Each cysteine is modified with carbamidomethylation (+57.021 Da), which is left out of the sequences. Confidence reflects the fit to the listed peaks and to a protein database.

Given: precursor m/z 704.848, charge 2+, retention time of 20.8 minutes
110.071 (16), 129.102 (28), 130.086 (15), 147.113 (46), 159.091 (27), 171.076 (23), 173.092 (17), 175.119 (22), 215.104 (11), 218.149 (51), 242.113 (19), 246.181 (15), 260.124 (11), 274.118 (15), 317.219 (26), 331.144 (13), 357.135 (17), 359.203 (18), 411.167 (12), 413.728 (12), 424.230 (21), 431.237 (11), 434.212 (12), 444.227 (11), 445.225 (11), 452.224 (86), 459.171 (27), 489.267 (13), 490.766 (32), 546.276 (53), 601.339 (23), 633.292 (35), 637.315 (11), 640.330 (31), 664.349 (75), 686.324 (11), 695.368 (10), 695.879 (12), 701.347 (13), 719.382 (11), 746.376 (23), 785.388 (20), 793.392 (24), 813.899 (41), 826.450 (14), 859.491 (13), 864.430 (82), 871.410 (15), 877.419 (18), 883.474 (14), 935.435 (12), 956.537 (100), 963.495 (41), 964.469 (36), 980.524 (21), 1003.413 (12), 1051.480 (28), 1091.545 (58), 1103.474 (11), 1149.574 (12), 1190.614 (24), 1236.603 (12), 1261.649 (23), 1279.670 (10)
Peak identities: 175.119 y1, 359.203 y3, 664.349 y6, 793.392 y7, 864.430 y8, 963.495 y9, 1149.574 y10, 1236.603 y11, 173.092 b2, 260.124 b3, 242.113 b3-H2O, 110.071 imm. H, 159.091 imm. W
Ranking: {"TASWVAEPHAPSR": "high"}
Modifications: none; Calculated monoisotopic mass: 1407.6895 Da; Share of listed intensity explained: 24%; Bonds covered: 8 of 12; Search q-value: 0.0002; Neutral mass: 1407.681 Da

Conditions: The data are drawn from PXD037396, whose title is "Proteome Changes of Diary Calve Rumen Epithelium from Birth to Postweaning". This sample is of Bos taurus origin. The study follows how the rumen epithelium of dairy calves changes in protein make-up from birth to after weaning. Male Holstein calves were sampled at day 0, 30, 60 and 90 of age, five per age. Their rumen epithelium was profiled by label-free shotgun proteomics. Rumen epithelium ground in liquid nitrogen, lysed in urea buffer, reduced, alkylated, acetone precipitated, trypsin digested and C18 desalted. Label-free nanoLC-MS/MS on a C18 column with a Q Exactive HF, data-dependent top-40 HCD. Digestion: trypsin. MS instrument: Q Exactive HF | fragmentation: HCD.